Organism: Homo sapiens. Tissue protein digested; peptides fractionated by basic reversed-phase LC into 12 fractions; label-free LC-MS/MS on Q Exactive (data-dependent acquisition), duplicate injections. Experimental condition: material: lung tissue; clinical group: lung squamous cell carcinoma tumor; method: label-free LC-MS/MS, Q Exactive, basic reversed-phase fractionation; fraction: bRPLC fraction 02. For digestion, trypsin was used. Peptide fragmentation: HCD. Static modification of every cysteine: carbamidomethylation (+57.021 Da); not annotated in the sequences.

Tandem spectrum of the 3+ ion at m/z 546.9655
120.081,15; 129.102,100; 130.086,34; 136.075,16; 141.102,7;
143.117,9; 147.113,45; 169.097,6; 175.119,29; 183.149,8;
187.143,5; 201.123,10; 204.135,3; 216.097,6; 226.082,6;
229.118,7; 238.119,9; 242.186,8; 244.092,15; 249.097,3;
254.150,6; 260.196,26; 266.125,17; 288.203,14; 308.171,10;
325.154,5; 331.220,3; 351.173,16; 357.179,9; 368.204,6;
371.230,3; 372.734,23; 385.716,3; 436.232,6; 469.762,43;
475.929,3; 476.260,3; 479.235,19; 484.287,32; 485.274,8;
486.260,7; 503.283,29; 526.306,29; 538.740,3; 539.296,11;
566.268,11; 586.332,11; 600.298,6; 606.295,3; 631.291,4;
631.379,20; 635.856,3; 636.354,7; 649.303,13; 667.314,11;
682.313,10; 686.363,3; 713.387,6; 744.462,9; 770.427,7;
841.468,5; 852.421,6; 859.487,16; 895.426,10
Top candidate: (+43.01)-GIHQSTIDLKNELK
Probability correct: 99%
Other contenders: n/a
Formula: C70H119N21O24
Calculated monoisotopic mass: 1637.8737 Da
Error: +0.6 ppm
Backbone bonds with an ion: 11 of 13
Neutral mass: 1637.875 Da
Fragment matches: 129.10: y1-H2O | 147.11: y1 | 130.09: y1-NH3 | 503.28: y4 | 260.20: y2 | 372.73: y6 2+ | 631.38: y5 | 479.24: b4 | 859.49: y7 | 351.17: b3 | 649.30: b6-H2O | 667.31: b6 | 566.27: b5 | 895.43: b8 | 357.18: NEL internal | 744.46: y6 | 242.19: y2-H2O | 485.27: y4-H2O | 486.26: y4-NH3 | 713.39: y12 2+ | 841.47: y7-H2O | 325.15: b6-H2O 2+ | 476.26: y12 3+ iso1 | 635.86: y11-H2O 2+ | 371.23: y3-H2O | 475.93: y12 3+